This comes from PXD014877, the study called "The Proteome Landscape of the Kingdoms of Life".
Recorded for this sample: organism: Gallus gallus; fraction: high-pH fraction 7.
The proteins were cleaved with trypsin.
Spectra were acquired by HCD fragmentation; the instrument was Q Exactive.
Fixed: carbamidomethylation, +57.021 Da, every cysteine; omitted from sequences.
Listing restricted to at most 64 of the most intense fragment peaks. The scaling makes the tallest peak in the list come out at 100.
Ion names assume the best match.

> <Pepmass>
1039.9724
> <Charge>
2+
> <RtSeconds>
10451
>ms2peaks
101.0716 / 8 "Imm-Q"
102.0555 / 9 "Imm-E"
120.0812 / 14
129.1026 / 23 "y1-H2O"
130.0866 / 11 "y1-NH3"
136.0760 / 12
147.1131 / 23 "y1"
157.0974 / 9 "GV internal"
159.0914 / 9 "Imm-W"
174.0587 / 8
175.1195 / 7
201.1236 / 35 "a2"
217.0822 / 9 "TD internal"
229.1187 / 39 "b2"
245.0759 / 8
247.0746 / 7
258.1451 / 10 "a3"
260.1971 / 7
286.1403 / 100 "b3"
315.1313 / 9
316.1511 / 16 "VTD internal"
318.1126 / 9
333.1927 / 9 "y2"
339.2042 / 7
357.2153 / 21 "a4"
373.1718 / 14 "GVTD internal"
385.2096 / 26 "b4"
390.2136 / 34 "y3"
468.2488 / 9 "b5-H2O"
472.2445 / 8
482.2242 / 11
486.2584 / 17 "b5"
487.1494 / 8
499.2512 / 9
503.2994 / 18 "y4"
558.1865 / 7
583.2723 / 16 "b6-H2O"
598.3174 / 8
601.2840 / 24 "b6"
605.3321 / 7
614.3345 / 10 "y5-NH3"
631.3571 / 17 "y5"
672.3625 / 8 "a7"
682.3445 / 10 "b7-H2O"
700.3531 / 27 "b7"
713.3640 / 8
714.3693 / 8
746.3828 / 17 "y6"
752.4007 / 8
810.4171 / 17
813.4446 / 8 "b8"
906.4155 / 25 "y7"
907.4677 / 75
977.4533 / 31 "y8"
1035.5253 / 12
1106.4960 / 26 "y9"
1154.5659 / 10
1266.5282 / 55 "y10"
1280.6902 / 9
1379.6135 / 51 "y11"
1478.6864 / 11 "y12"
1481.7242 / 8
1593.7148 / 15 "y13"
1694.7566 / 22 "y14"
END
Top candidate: DLGVTDVLCEACDQLGWK
Certainty: good
PTMs: only the fixed ones
Explained intensity: 73%
Cleavages seen: 16 of 17
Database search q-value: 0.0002
Protein: Probable ATP-dependent RNA helicase DDX47 (DDX47, Q5ZLB0)
Location: 29-46